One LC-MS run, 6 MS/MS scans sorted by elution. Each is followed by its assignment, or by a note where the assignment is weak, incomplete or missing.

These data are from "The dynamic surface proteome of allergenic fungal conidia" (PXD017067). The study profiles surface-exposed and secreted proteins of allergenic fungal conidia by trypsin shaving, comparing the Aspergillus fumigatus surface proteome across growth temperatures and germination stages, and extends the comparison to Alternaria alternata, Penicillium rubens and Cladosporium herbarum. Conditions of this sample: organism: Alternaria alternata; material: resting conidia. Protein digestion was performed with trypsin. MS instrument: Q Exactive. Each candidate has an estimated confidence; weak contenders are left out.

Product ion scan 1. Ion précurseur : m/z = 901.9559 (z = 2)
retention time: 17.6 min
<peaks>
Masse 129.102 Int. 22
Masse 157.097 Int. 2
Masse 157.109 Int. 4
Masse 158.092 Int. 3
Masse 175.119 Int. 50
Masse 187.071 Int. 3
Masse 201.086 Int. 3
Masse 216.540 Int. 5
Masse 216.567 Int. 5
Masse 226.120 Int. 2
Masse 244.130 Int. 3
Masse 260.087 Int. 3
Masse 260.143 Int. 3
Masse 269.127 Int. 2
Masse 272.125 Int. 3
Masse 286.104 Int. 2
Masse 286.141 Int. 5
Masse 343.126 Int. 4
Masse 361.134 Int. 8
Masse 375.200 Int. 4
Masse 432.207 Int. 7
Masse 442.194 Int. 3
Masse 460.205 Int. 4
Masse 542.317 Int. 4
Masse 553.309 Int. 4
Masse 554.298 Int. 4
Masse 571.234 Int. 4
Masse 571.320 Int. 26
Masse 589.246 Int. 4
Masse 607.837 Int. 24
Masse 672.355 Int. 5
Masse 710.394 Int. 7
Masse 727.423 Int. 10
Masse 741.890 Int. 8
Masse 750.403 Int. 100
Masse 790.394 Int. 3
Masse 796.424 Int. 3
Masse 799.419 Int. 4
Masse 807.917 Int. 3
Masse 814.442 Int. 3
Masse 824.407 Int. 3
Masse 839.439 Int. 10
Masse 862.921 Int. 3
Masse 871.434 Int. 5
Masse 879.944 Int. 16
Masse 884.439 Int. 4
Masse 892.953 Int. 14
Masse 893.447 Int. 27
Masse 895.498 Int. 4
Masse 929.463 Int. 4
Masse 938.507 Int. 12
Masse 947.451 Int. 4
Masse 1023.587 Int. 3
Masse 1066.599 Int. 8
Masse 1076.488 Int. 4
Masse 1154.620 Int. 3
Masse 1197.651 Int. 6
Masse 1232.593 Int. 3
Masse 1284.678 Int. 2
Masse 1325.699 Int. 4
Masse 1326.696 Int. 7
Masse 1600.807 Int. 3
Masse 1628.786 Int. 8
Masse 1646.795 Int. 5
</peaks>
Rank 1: TSDGVEMKVERPVAER
Estimated probability: 0.99
Annotation:
ion	m/z
y1 +R	175.119
y3 +AE	375.200
y5 +PV	571.320
y6 +R	727.423
y9^2 +KVE	542.317
y10^2 +M	607.837
y11^2 +E	672.355
y13^2 +GV	750.403
y14^2 +D	807.917
b4	361.134
b5 +V	460.205
b6 +E	589.246
b9 +MKV	947.451
b10 +E	1076.488
b11 +R	1232.593
b15	1628.786
y1-18	157.109
y1-17	158.092
y5-18	553.309
y5-17	554.298
y6-17	710.394
y7-17	839.439
y8-17	938.507
y9-17	1066.599
y10-17	1197.651
y11-18	1325.699
y13-17^2	741.890
b3-18	286.104
b4-18	343.126
b5-18	442.194
b6-18	571.234
a5	432.207
a15	1600.807
precursor-18^2	892.953
precursor-17^2	893.447
int. GV-28	129.102
int. GV	157.097
int. AE	201.086
int. SDG	260.087
int. MK	260.143
int. DGV	272.125
int. GVE	286.141
y11-18 13C	1326.696

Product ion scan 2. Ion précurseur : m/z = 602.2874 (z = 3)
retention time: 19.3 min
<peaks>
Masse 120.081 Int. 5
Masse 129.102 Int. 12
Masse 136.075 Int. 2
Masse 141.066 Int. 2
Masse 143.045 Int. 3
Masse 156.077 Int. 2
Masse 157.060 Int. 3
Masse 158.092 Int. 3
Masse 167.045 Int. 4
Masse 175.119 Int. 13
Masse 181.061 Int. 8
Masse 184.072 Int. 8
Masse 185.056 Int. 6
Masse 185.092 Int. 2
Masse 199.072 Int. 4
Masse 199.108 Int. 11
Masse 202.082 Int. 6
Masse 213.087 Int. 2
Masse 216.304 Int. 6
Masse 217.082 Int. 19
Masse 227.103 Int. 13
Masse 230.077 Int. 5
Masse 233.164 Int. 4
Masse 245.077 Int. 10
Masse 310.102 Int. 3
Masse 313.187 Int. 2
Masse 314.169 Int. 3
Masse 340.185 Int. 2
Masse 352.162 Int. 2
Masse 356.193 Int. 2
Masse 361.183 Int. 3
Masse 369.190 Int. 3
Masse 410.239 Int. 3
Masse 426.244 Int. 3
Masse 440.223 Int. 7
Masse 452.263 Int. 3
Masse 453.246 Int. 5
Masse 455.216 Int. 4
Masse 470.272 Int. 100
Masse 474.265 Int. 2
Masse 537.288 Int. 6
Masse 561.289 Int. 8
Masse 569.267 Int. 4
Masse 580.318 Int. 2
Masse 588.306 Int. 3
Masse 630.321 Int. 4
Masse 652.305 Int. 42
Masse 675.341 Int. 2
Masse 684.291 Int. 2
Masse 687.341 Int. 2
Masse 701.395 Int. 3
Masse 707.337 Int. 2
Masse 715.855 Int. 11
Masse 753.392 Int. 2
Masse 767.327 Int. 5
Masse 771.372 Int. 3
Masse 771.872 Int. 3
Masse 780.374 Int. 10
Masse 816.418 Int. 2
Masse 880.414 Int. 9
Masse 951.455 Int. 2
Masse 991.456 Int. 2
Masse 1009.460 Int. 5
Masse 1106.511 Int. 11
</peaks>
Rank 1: NDPELDPDRPADPPTR
Estimated probability: 0.90
Annotation:
ion	m/z
y1 +R	175.119
y4 +PPT	470.272
y7 +PAD	753.392
y10^2 +PDR	561.289
y12^2 +LD	675.341
b2 +ND	230.077
b5 +PEL	569.267
b6 +D	684.291
y1-17	158.092
y3-17	356.193
y4-18	452.263
y4-17	453.246
b3-17	310.102
a2	202.082
int. PEL	340.185
int. PDR	369.190
int. DRPA	440.223
int. DPEL	455.216
int. PDRPAD	652.305

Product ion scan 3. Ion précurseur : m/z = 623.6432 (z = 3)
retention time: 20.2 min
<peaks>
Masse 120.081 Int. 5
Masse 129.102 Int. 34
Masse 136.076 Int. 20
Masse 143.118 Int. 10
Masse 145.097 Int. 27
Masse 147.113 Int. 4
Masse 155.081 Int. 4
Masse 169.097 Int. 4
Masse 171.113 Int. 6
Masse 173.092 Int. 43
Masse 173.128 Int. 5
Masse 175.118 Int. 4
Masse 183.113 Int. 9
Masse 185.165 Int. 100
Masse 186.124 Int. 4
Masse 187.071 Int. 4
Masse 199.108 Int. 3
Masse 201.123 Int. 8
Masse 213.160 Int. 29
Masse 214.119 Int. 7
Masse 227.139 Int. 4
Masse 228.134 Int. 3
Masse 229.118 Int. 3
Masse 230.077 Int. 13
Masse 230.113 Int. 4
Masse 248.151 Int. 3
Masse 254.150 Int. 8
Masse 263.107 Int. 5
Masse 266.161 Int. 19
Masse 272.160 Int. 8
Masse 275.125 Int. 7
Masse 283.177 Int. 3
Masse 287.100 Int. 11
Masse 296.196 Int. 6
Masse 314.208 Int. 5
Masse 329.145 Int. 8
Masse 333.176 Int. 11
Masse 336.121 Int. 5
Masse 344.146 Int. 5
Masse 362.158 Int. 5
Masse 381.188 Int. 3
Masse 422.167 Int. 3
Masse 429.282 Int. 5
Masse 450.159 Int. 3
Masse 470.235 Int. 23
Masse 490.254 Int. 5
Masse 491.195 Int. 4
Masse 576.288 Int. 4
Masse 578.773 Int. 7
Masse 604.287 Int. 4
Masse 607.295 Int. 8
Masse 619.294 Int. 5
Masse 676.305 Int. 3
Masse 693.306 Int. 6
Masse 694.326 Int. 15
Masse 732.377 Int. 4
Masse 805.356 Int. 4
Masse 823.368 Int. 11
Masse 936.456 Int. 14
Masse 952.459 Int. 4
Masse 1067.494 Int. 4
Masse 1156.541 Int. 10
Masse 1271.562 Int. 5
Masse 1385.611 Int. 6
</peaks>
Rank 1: LVTAVNDGYLESHHKDA
Estimated probability: 0.99
Annotation:
ion	m/z
y3 +KDA	333.176
y4 +H	470.235
y5 +H	607.295
y6 +S	694.326
y7 +E	823.368
y8 +L	936.456
y10 +GY	1156.541
y10^2	578.773
y11 +D	1271.562
y12 +N	1385.611
y12^2	693.306
b2 +LV	213.160
b3 +T	314.208
y2-18	187.071
y7-18	805.356
b3-18	296.196
a2	185.165
int. AV-28	143.118
int. TA-28	145.097
int. TA-18	155.081
int. AV	171.113
int. TA	173.092
int. VT-28	173.128
int. VT-18	183.113
int. VN-28	186.124
int. VT	201.123
int. VN	214.119
int. ND	230.077
int. VTA-18	254.150
int. HK	266.161
int. VTA	272.160
int. HH	275.125
int. NDG	287.100
int. VND	329.145
int. DGY	336.121
int. SHH-18	344.146
int. SHH	362.158
int. HKD	381.188
int. NDGY	450.159
int. SHHK	490.254
imm. Y	136.076

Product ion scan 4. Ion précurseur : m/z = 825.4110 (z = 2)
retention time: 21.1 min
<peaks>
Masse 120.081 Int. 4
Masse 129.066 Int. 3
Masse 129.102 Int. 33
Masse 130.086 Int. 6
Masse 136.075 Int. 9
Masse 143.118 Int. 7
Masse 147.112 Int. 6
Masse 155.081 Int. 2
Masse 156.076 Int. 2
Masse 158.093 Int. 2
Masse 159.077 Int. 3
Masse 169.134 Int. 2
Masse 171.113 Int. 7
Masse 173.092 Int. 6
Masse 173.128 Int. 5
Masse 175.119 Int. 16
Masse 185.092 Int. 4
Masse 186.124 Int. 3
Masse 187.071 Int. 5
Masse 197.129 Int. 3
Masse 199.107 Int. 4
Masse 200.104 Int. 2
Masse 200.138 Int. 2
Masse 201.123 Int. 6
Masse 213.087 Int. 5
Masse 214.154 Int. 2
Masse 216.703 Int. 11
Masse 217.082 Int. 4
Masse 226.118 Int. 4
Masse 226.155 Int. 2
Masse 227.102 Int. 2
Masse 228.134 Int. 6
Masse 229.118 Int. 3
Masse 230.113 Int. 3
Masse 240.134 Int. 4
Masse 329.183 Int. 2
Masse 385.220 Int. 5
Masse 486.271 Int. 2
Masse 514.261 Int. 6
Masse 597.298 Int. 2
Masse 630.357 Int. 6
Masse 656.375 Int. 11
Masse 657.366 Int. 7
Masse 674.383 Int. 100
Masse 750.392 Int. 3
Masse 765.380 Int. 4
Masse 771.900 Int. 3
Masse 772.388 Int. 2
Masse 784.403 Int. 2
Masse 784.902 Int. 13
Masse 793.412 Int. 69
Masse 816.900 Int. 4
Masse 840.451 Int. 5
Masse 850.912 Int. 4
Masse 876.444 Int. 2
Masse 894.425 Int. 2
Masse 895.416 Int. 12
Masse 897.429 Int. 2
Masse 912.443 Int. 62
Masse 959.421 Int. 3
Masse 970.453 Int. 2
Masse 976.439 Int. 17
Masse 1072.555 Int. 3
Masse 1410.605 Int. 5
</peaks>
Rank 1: RVEEM(ox)ISDPTTSIR
Estimated probability: 0.75
Annotation:
ion	m/z
y1 +R	175.119
y6	674.383
y8 +SD	876.444
b3 +RVE	385.220
b4 +E	514.261
b8	976.439
y1-17	158.093
y6-18	656.375
y7-17	772.388
b5-64	597.298
b8-64	912.443
b8-17	959.421
a4	486.271
precursor-64^2	793.412
precursor-17^2	816.900

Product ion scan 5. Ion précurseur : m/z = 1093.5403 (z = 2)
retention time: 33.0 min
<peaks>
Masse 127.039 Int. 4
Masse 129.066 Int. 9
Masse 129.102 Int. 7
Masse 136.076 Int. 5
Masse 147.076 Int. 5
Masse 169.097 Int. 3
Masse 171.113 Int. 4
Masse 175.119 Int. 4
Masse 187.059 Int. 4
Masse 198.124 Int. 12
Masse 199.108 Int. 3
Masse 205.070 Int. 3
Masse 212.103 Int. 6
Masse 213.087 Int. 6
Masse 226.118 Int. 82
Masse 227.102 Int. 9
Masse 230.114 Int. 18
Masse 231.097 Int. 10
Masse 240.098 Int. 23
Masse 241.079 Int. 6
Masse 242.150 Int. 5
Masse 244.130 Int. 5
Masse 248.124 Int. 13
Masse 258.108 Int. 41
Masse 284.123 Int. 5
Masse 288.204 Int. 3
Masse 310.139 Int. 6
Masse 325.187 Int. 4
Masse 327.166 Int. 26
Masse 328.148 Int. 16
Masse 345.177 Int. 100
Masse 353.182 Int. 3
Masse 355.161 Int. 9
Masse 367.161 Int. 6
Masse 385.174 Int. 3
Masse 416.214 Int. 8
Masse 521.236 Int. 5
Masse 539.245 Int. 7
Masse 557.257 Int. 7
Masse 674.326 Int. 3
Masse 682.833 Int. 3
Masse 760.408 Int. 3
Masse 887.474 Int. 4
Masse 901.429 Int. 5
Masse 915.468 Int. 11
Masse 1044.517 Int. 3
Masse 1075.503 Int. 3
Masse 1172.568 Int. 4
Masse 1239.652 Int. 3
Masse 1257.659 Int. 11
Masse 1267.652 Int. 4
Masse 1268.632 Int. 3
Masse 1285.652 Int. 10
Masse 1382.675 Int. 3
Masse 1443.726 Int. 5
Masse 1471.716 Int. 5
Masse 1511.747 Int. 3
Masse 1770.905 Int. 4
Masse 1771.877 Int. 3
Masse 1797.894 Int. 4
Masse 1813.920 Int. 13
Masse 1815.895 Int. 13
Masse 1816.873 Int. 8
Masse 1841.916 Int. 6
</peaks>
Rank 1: unknown

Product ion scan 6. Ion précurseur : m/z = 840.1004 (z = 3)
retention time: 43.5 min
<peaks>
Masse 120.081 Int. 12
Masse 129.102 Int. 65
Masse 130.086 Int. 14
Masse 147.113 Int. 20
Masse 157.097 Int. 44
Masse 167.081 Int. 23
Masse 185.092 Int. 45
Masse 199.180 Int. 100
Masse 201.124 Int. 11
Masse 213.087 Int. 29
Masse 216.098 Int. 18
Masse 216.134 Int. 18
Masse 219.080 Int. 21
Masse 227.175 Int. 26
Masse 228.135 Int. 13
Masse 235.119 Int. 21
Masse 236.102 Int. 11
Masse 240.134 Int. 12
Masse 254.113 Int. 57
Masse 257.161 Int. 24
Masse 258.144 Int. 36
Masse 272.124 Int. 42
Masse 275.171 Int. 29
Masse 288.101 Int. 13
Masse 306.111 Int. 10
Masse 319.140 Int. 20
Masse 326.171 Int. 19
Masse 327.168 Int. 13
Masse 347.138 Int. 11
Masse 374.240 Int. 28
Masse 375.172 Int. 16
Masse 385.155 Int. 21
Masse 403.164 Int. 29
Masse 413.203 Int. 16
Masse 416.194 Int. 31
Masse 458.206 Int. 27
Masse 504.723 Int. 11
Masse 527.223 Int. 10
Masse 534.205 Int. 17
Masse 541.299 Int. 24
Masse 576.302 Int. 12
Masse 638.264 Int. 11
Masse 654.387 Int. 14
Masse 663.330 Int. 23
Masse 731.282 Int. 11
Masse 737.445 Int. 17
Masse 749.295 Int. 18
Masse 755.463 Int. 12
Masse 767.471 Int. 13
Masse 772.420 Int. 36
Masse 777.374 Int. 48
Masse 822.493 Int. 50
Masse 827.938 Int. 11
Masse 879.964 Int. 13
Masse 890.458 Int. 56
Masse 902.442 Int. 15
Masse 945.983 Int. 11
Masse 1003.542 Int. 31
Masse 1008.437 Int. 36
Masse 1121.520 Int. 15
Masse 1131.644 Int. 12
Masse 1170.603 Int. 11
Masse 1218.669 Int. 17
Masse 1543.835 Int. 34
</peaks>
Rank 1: LLPSSMMSQPDLSKIINSSDVQK
Estimated probability: 0.99
Annotation:
ion	m/z
y1 +K	147.113
y2 +Q	275.171
y3 +V	374.240
y5 +SD	576.302
y6 +S	663.330
y7 +N	777.374
y8 +I	890.458
y9 +I	1003.542
y10 +K	1131.644
y11 +S	1218.669
y14 +PDL	1543.835
y14^2	772.420
y16^2 +SQ	879.964
b2 +LL	227.175
y1-18	129.102
y1-17	130.086
y2-18	257.161
y2-17	258.144
y15-17^2	827.938
a2	199.180
int. PSS-18	254.113
int. PSS	272.124
int. SSM-18	288.101
int. SSM	306.111
int. PDL	326.171
int. MSQ	347.138
int. PSSM	403.164
int. PDLS	413.203
int. PSSMM	534.205
int. PDLSK	541.299